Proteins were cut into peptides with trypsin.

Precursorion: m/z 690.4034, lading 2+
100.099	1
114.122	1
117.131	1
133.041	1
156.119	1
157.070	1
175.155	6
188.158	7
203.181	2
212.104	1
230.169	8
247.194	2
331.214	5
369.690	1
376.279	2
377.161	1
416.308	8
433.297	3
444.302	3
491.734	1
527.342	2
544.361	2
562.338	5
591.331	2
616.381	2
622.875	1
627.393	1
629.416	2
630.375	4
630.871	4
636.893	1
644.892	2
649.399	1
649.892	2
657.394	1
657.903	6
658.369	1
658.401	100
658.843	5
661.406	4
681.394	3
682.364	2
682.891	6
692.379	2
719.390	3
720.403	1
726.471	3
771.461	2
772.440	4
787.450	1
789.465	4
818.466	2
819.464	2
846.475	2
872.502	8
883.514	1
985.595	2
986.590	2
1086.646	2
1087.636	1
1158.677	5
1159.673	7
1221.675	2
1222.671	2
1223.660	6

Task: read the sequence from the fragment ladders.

The neutral mass calculated from the precursor m/z 690.4034 and charge 2+ is 1378.792 Da.

y-ion series, C-terminus onward, starting at 19.018 (water plus a proton):
y1 376.279: +357.261 = K(+229.16)
y2 433.297: +57.018 = G
y3 562.338: +129.041 = E
y4 661.406: +99.068 = V
y5 789.465: +128.059 = Q
From the final y ion to the full peptide (MH+): 590.33 = a gap, left open

In the b series, reading runs from the N-terminus and begins at a proton (1.007):
b1 331.214: +330.207 = T with the terminal +229.16
b2 444.302: +113.088 = L/I
b3 591.331: +147.029 = M(+15.99)
b4 719.390: +128.059 = Q
b5 818.466: +99.076 = V
What remains between the final b ion and the whole peptide (MH+, less water)? 543.32 = a gap, perhaps K(+229.16) + W

[+229.1629]-TIM[+15.9949]QVEGK[+229.1629] is the matched peptide, and its calculated mass is 1378.790 Da. Telling L from I takes more than these masses.

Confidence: 99%
Fragment ions: 658.401 precursor-CH4SO++, 872.502 y(6)-CH4SO, 230.169 intact tag, 416.308 a(2), 562.338 y(3), 331.214 b(1), 789.465 y(5), 772.440 y(5)-NH3, 661.406 y(4), 433.297 y(2), 681.394 precursor-H2O++, 719.390 b(4), 444.302 b(2), 376.279 y(1), 591.331 b(3), 818.466 b(5), 771.461 y(5)-H2O